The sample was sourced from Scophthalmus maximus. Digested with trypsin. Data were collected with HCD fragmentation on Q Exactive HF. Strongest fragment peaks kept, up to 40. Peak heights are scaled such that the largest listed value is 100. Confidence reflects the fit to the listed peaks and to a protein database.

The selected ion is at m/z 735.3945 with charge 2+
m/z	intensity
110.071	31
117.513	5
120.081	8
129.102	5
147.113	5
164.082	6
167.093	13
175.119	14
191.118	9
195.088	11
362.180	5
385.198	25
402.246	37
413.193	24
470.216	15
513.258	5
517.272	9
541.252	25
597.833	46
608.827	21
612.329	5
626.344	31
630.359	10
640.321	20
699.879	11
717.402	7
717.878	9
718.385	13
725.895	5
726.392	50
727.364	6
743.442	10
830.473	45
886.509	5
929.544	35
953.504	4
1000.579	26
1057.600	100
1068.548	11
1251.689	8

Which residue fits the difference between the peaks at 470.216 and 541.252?
With a residue mass of 71.037, alanine (A) matches the gap of 71.036.

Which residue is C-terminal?
Arginine, R.

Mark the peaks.
110.07 (immonium H), 120.08 (immonium F), 167.09 (int(GH-CO)), 175.12 (y1), 191.12 (a2), 195.09 (int(GH)), 385.20 (a4), 402.25 (y4), 413.19 (b4), 470.22 (b5), 513.26 (a6), 517.27 (y5), 541.25 (b6), 597.83 (y12 2+), 612.33 (a7), 626.34 (y13 2+), 630.36 (y6), 640.32 (b7), 699.88 (y14 2+), 726.39 (precursor-H2O 2+), 743.44 (y7), 830.47 (y8), 929.54 (y9), 1000.58 (y10), 1057.60 (y11), 1068.55 (b11), 1251.69 (y13)

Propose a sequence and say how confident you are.
AFGHGAVSLLDGGLR
Certainty: 99%

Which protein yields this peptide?
Sulfurtransferase (F2P81_009919, A0A6A4SWE6), residues 114 to 128; it is shared, with other genes numbering 1.

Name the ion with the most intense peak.
Ion: y11. m/z: 1057.600. Corresponds to the last 11 residues (GAVSLLDGGLR), charge 1+.